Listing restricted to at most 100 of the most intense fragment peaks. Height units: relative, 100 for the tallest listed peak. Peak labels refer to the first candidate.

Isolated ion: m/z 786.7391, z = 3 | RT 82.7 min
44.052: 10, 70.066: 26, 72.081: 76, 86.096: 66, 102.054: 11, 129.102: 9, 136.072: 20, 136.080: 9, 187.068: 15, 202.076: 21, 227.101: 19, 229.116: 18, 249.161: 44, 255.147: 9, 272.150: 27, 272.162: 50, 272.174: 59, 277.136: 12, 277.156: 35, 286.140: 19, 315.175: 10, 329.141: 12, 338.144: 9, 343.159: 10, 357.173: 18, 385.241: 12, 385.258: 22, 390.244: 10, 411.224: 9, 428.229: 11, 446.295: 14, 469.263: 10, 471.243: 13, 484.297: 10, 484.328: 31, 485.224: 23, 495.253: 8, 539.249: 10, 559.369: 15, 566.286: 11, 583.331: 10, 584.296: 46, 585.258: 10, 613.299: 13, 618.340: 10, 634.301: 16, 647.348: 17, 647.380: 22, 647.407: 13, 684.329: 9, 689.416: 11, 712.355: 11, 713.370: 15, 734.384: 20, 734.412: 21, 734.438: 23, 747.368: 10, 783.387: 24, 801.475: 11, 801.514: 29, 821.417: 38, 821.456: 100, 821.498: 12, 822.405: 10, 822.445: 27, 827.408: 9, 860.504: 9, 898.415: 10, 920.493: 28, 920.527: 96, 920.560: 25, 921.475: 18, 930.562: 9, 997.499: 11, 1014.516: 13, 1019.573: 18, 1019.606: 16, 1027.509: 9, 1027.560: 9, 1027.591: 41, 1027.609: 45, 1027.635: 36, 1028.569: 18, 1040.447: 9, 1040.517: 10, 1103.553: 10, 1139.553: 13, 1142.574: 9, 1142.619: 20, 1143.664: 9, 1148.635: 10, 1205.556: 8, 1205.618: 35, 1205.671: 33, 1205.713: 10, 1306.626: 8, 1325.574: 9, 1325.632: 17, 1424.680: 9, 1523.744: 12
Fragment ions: [(446.295, "y4"), (559.369, "y5 +L"), (801.514, "y7 +LE"), (930.562, "y8 +E"), (1027.609, "y9 +P"), (1142.619, "y10 +D"), (277.156, "b2 +YI"), (390.244, "b3 +L"), (618.340, "b5 +LD"), (747.368, "b6 +E"), (1103.553, "b10"), (129.102, "y1-H2O"), (1014.516, "b9-H2O"), (136.072, "a1"), (249.161, "a2"), (272.162, "SAL internal"), (286.140, "PTS internal"), (357.173, "PTSA internal"), (471.243, "LLDE internal"), (70.066, "immonium P"), (72.081, "immonium V"), (86.096, "immonium L/I"), (102.054, "immonium E")]
Top candidate: YILLDEPTSALDPELELSVLK
P(correct): 0.99
Modified residues: none
Chemical formula: C108H176N22O36
Precursor error: -28.1 ppm
Explained intensity: 29%
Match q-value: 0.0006
Protein: Amino acid ABC transporter ATP-binding protein, PAAT family (Lreu_0295, A5VI91)
Species: Limosilactobacillus reuteri

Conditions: Recorded for this sample: organism: Lactobacillus reuteri; strain: ATCC 23272; material: cell pellet; time: 60 h growth; medium: MRS broth, anaerobic. Protease for the digest: trypsin. Instrument = TripleTOF 5600.